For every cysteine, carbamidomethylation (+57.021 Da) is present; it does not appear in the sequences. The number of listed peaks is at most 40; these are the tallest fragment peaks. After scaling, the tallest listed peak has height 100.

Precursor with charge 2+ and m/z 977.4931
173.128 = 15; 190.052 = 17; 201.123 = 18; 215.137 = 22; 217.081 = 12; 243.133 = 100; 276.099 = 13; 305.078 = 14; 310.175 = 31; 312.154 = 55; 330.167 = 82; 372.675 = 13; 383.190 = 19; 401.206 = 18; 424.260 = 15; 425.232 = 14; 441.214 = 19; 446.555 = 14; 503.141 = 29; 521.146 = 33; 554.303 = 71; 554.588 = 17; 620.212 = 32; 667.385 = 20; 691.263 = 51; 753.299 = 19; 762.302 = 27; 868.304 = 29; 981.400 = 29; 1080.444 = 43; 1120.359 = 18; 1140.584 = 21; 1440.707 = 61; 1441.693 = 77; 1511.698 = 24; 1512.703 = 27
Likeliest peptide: IESLAGGGESDSALILMYK
Confidence: 90%
Modifications: none
Formula: C85H140N20O30S
Calculated monoisotopic mass: 1952.9765 Da
Share of listed intensity explained: 50%
Backbone bonds with an ion: 8 of 18
Taxon: Saccharomyces cerevisiae
Neutral mass: 1952.972 Da
Order not fixed by the main ion series: I1-E2, L4-A5, G6-E9, S10-L14, Y18-K19
Fragment matches:
173.128: int. SL-CO
201.123: int. SL
215.137: a2+
217.081: int. ES
243.133: b2+
310.175: y2+
312.154: b3-H2O+
330.167: b3+
401.206: int. ESLA
425.232: b4-H2O+
441.214: y3+
554.303: y4+
667.385: y5+
1140.584: y10+
1440.707: y14+

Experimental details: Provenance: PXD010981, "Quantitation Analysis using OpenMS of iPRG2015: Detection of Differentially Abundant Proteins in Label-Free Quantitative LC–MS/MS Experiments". The analysed material came from Saccharomyces cerevisiae. Yeast tryptic digest (200 ng) spiked with six protein digests; reduced, iodoacetamide-alkylated, trypsin digested; 110 min C18 nanoLC gradient on Easy-nLC 1000; Q Exactive DDA top-10 HCD, profile mode. Sample conditions: strain: S288c (ATCC 204508); material: tryptic digest of whole cells with spiked-in protein digests; spike-in mixture: sample 1. Digestion of the proteins employed trypsin. Instrument used: Q Exactive. Fragmentation used: HCD.